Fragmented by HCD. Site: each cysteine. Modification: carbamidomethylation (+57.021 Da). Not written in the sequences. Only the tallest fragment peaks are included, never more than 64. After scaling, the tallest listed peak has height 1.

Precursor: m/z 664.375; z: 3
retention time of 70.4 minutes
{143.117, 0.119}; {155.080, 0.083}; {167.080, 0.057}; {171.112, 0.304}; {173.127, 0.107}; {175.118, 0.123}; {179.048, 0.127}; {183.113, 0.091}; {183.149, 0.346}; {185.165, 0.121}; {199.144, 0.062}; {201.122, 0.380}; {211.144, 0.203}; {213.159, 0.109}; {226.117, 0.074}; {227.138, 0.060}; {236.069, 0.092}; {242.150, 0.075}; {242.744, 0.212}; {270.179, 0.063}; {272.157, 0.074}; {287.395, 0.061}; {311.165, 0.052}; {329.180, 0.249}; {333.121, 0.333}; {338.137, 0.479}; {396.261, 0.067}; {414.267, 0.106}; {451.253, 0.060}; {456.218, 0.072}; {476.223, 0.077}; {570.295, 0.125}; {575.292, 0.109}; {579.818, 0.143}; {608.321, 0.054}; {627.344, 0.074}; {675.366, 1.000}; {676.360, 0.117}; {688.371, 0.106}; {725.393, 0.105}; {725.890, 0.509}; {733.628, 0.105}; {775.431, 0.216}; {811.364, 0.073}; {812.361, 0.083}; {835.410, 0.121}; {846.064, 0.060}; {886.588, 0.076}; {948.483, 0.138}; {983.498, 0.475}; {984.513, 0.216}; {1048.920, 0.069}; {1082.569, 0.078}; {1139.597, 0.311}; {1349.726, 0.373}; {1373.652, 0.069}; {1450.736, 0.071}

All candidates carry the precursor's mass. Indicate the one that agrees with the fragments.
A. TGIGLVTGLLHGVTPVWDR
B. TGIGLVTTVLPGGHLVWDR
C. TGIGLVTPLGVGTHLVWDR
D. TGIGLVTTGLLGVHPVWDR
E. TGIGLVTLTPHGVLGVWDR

Answer C: TGIGLVTPLGVGTHLVWDR. Matched b and y ions by option: 9 for A, 10 for B, 14 for C, 9 for D and 10 for E.

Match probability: 99%
Peak annotations: y12++ = 675.366, y13++ = 725.890, y8 = 983.498, VT internal = 201.122, y12 = 1349.726, PL-CO internal = 183.149, y10 = 1139.597, GI internal = 171.112, b4 = 329.180, y14++ = 775.431, PL internal = 211.144, y10++ = 570.295, y1 = 175.118, LV-CO internal = 185.165, GI-CO internal = 143.117, y4 = 575.292, LV internal = 213.159, VT-CO internal = 173.127, y5 = 688.371, VT-H2O internal = 183.113, y9 = 1082.569, y3 = 476.223, b3 = 272.157, GLV internal = 270.179